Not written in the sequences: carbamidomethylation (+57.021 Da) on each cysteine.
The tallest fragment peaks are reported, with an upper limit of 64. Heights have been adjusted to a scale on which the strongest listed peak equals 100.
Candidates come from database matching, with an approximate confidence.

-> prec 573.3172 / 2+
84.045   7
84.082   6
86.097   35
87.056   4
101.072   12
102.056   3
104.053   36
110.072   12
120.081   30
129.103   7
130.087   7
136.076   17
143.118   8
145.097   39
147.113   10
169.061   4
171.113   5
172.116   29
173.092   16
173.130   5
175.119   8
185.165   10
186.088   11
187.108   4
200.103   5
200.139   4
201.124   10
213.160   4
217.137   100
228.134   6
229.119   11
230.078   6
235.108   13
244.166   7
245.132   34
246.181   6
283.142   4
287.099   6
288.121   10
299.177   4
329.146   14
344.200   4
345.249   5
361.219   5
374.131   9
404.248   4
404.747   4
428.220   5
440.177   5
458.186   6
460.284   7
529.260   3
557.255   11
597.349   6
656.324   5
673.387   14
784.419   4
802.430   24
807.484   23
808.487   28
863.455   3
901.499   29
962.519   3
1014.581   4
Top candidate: MLVEVNDVVK (confidence 99%)
Modified residues: none | Molecular formula: C50H88N12O16S | Explained intensity: 51% | Bond coverage: 7 of 9 | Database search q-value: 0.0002 | Observed mass: 1144.620 Da | Residues the ladder does not order: V5-D7
Matched peaks:
- 147.113: y1
- 246.181: y2
- 345.249: y3
- 673.387: y6
- 802.430: y7
- 901.499: y8
- 1014.581: y9
- 245.132: b2
- 344.200: b3
- 129.103: y1-H2O
- 130.087: y1-NH3
- 784.419: y7-H2O
- 217.137: a2
- 185.165: int LV-CO
- 201.124: int VE-CO
- 213.160: int LV
- 229.119: int VE
- 230.078: int ND
- 329.146: int VND
- 458.186: int EVND
- 84.045: immonium E-H2O
- 84.082: immonium K-NH3
- 86.097: immonium L/I
- 87.056: immonium N
- 102.056: immonium E
- 104.053: immonium M
Looks chimeric with: TADFSGNDVPLHVSVR (3+, m/z 571.96): b2 173.092, y1 175.119, b3 288.121, y3 361.219, y4 460.284, y5 597.349, y7 807.484

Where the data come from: The runs appear to be proteomic (1 µg total) injections of what may be sand samples, possibly extracted with acetic acid. They fall into two groups (e1 and e2) with three runs each. Digested with trypsin. MS/MS fragmentation: HCD.